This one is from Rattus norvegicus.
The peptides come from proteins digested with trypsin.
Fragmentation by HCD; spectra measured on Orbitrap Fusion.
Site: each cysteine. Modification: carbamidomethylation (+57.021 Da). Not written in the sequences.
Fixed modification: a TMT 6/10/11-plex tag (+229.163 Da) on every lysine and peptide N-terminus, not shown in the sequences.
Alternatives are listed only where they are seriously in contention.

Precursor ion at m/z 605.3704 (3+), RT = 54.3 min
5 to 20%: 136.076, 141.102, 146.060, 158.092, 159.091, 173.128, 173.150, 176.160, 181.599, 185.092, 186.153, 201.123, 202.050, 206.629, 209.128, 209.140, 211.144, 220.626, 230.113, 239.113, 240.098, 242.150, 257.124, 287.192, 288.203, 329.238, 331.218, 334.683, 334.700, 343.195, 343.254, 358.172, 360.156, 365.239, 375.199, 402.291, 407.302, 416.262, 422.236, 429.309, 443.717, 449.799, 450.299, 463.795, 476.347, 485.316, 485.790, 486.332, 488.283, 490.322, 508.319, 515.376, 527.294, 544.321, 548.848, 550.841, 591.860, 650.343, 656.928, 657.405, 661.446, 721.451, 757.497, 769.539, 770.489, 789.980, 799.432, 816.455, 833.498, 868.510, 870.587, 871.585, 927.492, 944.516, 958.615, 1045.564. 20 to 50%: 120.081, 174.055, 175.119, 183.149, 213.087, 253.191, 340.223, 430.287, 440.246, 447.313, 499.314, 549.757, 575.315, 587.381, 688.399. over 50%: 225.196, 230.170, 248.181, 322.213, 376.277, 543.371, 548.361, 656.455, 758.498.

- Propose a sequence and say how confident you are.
  TVLLITQQLSLAER
Certainty: 99%

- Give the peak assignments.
    230.17 whole tag
  543.37 b3
  656.46 b4
  175.12 y1
  575.32 y5
  430.29 b2
  688.40 y6
  816.46 y7
  769.54 b5
  331.22 b1
  375.20 y3
  515.38 a3
  1045.56 y9
  944.52 y8
  799.43 y7-NH3
  358.17 y3-NH3
  158.09 y1-NH3
  343.20 int ITQ
  488.28 y4
  927.49 y8-NH3
  870.59 b6
  402.29 a2